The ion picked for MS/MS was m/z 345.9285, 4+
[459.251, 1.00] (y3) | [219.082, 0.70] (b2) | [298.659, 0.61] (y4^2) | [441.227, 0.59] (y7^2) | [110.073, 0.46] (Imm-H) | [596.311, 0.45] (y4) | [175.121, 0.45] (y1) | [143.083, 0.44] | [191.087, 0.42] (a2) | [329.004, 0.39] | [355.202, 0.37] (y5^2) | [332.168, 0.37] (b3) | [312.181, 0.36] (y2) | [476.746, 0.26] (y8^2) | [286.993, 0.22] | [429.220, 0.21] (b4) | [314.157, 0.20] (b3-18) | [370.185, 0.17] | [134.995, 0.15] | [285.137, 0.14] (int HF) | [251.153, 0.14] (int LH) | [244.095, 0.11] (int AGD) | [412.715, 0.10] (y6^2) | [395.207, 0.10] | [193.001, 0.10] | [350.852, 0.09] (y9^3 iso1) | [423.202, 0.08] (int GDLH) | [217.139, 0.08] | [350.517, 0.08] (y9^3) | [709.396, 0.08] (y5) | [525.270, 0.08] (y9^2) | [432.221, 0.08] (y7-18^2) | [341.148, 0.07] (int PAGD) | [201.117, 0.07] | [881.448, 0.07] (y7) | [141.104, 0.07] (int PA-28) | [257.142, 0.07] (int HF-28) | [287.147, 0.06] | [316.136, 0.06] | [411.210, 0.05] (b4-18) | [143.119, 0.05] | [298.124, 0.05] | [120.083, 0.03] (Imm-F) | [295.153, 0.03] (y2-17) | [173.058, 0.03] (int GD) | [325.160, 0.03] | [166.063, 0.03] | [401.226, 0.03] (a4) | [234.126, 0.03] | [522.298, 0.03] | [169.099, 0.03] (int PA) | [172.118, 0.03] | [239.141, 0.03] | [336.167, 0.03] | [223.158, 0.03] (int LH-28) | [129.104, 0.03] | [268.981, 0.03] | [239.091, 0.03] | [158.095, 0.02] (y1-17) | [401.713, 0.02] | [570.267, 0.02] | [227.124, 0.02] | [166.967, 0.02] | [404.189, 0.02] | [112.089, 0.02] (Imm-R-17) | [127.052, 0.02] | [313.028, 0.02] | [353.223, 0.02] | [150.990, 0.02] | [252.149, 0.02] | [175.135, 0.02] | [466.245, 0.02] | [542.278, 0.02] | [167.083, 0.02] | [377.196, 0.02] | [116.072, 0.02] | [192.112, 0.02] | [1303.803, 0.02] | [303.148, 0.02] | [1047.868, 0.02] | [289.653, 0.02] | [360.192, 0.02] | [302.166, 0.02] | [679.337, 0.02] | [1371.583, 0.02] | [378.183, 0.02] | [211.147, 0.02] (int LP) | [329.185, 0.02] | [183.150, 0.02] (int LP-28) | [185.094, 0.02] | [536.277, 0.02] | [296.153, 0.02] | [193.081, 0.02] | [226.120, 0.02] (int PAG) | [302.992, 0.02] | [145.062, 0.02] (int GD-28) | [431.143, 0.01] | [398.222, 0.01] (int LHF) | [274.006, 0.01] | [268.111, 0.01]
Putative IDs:
* SMLPAGDLHFHR | 99%
PTMs: none; Elemental formula: C61H93N19O16S; Theoretical neutral mass: 1379.6768 Da; Share of listed intensity explained: 73%; Organism: Homo sapiens; Order taken from the database: S1-M2

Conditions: The sample was sourced from Homo sapiens. Digest: trypsin. Acquired with HCD fragmentation.